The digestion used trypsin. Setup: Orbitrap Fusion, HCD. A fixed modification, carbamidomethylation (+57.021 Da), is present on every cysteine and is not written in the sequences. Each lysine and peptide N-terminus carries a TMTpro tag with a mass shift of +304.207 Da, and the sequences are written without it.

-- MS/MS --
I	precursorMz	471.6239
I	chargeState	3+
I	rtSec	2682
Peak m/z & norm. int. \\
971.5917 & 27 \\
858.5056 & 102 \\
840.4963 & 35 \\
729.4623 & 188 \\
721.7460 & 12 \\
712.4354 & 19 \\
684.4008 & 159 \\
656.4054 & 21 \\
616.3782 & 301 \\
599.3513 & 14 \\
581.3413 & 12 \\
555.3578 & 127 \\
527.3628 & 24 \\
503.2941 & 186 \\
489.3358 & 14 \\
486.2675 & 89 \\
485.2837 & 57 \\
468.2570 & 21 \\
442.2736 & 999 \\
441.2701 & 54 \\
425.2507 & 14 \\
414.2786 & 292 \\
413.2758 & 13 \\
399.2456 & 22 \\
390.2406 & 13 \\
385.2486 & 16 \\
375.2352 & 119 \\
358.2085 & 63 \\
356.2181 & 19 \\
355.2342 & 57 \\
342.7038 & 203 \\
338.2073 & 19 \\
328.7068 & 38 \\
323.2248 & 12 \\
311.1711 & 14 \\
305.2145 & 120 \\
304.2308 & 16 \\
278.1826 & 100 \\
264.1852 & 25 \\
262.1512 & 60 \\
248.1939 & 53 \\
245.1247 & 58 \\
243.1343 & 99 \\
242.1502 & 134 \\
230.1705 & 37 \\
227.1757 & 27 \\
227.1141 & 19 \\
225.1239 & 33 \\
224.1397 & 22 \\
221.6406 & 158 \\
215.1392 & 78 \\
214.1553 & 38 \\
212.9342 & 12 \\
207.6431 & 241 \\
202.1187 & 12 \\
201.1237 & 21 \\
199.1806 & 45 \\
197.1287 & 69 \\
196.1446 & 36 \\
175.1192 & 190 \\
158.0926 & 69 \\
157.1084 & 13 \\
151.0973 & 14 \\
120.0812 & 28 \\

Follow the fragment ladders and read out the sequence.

The precursor has m/z 471.6239 and charge 3+, which gives a neutral mass of 1411.850 Da.

y series, read from the C-terminus, beginning at water plus a proton (19.018):
y1 175.1192: +156.1014 = R
y2 262.1512: +87.0320 = S
y3 375.2352: +113.0840 = L/I
y4 503.2941: +128.0589 = Q
y5 616.3782: +113.0841 = L/I
y6 729.4623: +113.0841 = L/I
y7 858.5056: +129.0433 = E
y8 971.5917: +113.0861 = L/I
Remaining mass between the last y ion and MH+: 441.27 = H with the terminal +304.21

The b ladder begins at 1.007 (a proton) and is read from the N-terminus:
b1 442.2736: +441.2663 = H with the terminal +304.21
b2 555.3578: +113.0842 = L/I
b3 684.4008: +129.0430 = E

The matching sequence is HLEILQLSR, which has a calculated mass of 1411.847 Da. The masses do not tell L from I, so that choice is not read from the ladders.

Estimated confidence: firm, 99%
Peak annotations: y_1 at 175.1192, y_2 at 262.1512, y_3 at 375.2352, y_4 at 503.2941, y_5 at 616.3782, y_6 at 729.4623, y_7 at 858.5056, y_8 at 971.5917, b_1 at 442.2736, b_1(2+) at 221.6406, b_2 at 555.3578, b_2(2+) at 278.1826, b_3 at 684.4008, b_3(2+) at 342.7038, b_4(2+) at 399.2456, y_1-H2O at 157.1084, y_1-NH3 at 158.0926, y_2-NH3 at 245.1247, y_3-NH3 at 358.2085, y_4-H2O at 485.2837, y_4-NH3 at 486.2675, y_5-NH3 at 599.3513, y_6-NH3 at 712.4354, y_7-H2O at 840.4963, b_4-H2O(2+) at 390.2406, a_1 at 414.2786, a_2 at 527.3628, a_3 at 656.4054, int IL-CO at 199.1806, int LS at 201.1237, int LQ-CO at 214.1553, int LE-CO at 215.1392, int LE-H2O at 225.1239, int IL at 227.1757, int LQ at 242.1502, int LE at 243.1343, int LEI-H2O at 338.2073, int ILQ at 355.2342, int LEI at 356.2181, whole tag at 305.2145